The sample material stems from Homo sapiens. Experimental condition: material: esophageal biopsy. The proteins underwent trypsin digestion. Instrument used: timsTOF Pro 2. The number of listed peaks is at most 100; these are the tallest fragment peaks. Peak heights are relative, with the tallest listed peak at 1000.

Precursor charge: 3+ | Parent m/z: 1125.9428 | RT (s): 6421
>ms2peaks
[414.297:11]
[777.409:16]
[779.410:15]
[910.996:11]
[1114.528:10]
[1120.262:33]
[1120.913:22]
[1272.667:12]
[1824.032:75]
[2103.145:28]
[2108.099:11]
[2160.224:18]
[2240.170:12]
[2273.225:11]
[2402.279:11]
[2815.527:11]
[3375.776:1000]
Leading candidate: GSLGATGEIKGPTVGGGLPGIGVQGLEGNLQM[Oxidation]PGIK
Confidence: tentative, 60%
Other contenders: other (tentative, 40%)
What each peak is:
p-17^3	1120.262
y(12)	1272.667
y(22)	2108.099
b(31)	2815.527
p	3375.776